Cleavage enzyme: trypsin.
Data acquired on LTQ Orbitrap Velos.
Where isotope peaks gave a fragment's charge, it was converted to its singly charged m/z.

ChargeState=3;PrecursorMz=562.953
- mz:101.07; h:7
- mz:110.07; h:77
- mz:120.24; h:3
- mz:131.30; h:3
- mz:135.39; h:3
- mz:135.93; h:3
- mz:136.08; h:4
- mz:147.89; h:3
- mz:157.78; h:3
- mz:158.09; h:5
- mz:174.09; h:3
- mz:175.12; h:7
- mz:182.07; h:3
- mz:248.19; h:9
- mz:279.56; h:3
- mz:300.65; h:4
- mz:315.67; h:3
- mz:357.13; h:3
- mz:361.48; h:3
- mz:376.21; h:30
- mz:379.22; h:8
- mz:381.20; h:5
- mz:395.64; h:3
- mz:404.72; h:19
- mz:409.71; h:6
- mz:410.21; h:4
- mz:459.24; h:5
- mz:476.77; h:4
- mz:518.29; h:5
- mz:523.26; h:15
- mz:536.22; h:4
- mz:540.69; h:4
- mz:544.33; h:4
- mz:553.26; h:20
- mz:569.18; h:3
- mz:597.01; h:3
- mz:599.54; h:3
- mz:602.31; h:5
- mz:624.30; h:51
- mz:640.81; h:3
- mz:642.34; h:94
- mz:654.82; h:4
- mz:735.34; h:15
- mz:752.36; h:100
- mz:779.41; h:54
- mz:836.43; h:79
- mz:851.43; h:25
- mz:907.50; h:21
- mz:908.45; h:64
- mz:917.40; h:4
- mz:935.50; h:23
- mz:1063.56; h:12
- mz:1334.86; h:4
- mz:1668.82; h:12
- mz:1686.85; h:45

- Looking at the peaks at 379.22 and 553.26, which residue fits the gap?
  The step is 174.04; cysteine (C) with propionamide has residue mass 174.05 and matches it.

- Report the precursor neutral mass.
  In daltons, 1685.837, from (m/z − 1.00728) × 3.

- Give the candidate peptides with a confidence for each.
  RLWADHGVQAC[Propionamide]FGR
Match probability: 0.90

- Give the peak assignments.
  imm(Q) = 101.07 | imm(H) = 110.07 | y1-NH3 = 158.09 | y1 = 175.12 | y3 = 379.22 | b6-H2O(2+) = 381.20 | b7-H2O(2+) = 409.71 | b7-NH3(2+) = 410.21 | b8-H2O(2+) = 459.24 | y9(2+) = 523.26 | y4 = 553.26 | y5 = 624.30 | b5 = 642.34 | b11(2+) = 654.82 | y6-NH3 = 735.34 | y6 = 752.36 | b6 = 779.41 | b7 = 836.43 | y7 = 851.43 | a8 = 907.50 | y8 = 908.45 | b8 = 935.50 | b9 = 1063.56 | parent = 1686.85

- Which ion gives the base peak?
  m/z 752.36, ion y6, the last 6 residues (QACFGR), charge 1+.

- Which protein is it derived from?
  Guanine nucleotide-binding protein G(i) subunit alpha-2 (Gnai2, P08752), residues 130 to 143.